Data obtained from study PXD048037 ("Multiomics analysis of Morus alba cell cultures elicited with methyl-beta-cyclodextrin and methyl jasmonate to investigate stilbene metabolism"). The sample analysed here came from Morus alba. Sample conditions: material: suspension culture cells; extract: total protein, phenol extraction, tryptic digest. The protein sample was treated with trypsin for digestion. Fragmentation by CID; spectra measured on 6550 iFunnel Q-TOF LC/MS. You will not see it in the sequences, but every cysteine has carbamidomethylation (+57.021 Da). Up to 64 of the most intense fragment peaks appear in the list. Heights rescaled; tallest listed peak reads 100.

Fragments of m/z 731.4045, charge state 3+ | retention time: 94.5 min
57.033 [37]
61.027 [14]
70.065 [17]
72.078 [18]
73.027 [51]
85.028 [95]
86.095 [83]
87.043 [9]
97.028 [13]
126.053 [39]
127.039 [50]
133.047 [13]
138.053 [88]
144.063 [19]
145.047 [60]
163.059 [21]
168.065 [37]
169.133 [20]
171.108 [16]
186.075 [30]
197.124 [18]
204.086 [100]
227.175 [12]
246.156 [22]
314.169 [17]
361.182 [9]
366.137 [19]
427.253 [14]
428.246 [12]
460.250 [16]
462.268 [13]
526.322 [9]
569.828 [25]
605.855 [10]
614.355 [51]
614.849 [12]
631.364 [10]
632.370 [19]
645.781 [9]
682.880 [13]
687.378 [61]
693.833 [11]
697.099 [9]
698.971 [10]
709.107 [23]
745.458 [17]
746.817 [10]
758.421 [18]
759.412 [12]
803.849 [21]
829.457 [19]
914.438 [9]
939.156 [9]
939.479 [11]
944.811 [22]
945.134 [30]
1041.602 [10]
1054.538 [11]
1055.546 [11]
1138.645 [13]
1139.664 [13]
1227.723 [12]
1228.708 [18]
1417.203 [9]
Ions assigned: {"Imm-P": 70.065, "Imm-L/I": 86.095, "y2": 246.156, "b3": 314.169, "y3": 361.182, "b4": 427.253, "y4": 460.250, "b5": 526.322, "y12++": 569.828, "y7": 687.378, "y8": 758.421, "y9": 829.457, "y11": 1041.602, "b10": 1054.538, "b10 isotope": 1055.546, "y12": 1138.645}
Top candidate: VVDLVGDQDIPVIAAGGIVDAR, confident
Modified residues: none; Elemental formula: C96H162N26O32; Calculated monoisotopic mass: 2191.1848 Da; Precursor error: +3.1 ppm; Matched intensity: 23%; Bonds covered: 11 of 21; Source protein: Putative nitronate monooxygenase (L484_010808, W9SAP4); Measured neutral mass: 2191.192 Da